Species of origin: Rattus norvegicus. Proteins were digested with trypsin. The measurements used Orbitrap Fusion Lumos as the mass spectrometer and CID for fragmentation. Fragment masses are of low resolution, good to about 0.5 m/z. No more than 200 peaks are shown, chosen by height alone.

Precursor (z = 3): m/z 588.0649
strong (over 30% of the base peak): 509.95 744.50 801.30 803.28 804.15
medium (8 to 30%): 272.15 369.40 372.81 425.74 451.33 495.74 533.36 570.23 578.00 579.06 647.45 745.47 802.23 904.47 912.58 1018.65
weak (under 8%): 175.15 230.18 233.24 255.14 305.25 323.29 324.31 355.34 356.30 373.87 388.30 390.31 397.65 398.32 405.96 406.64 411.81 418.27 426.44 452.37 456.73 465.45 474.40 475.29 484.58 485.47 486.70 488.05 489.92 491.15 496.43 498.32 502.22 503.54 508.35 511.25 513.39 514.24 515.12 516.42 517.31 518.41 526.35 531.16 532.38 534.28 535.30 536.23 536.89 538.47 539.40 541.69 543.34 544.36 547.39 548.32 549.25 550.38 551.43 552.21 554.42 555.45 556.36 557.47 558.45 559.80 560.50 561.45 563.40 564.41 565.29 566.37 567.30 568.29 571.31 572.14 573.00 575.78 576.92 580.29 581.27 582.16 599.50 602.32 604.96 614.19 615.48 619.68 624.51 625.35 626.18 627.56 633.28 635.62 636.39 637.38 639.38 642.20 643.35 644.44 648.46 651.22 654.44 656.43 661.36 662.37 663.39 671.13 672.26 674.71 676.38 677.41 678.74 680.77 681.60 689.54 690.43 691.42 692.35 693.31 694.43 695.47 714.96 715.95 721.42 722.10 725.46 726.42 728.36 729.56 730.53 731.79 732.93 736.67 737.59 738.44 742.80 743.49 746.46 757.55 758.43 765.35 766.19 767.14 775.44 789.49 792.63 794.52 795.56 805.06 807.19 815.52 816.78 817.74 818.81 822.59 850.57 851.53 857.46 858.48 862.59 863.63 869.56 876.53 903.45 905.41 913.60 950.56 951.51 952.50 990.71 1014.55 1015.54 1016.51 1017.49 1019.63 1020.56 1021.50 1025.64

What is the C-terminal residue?
K, lysine.

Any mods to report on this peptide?
Yes, the peptide carries a TMTpro tag on the N-terminus, a TMTpro tag on K1 and a TMTpro tag on K8.

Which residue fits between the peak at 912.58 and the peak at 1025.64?
The two peaks differ by 113.06; this matches leucine or isoleucine (L/I), residue mass 113.08.

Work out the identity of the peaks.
{"451.33": "y1", "550.38": "y2", "647.45": "y3", "744.50": "y4", "372.81": "y4++", "815.52": "y5", "912.58": "y6", "1025.64": "y7", "513.39": "y7++", "737.59": "b1", "369.40": "b1++", "850.57": "b2", "425.74": "b2++", "1018.65": "b4", "509.95": "b4++", "558.45": "b5++", "656.43": "b7++", "533.36": "y2-NH3", "452.37": "y1 isotope", "534.28": "y2-NH3 isotope", "551.43": "y2 isotope", "648.46": "y3 isotope", "738.44": "b1 isotope", "745.47": "y4 isotope", "851.53": "b2 isotope", "913.60": "y6 isotope", "1019.63": "b4 isotope"}

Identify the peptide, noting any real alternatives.
(tmtpro)-K(tmtpro)LPAPPVK(tmtpro)
Match confidence: near certain, 99%
Alternatives: none close

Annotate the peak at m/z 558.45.
m/z 558.45 = b5++; the first 5 residues (KLPAP), charge 2+.